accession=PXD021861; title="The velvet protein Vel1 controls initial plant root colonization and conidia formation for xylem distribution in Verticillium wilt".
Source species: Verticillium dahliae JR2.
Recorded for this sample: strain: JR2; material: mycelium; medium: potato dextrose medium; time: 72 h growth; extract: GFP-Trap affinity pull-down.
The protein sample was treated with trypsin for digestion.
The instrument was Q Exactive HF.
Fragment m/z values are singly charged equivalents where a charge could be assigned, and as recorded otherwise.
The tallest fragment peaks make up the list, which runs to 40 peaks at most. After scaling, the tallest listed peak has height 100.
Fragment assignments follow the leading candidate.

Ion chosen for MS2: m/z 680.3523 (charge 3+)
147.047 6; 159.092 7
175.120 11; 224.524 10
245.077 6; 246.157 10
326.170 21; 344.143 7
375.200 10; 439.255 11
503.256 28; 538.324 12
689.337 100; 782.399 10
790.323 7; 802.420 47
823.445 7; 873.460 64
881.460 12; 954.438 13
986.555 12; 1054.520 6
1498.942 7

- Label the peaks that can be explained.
  * 689.337 = y5
* 873.460 = y7
* 802.420 = y6
* 503.256 = y4
* 326.170 = internal-PVE
* 954.438 = b9
* 986.555 = y8
* 538.324 = internal-PVELV
* 439.255 = internal-PVEL
* 175.120 = y1
* 375.200 = y3
* 246.157 = y2
* 344.143 = internal-VDE
* 159.092 = imm(W)
* 245.077 = internal-DE

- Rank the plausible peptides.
  GDPVELVDEVIALWQEAR
Probability correct: 0.99

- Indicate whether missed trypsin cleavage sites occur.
  No missed sites.

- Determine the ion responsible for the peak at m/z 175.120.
  m/z 175.120 is due to y1, that is, the last residue (R), charge 1+.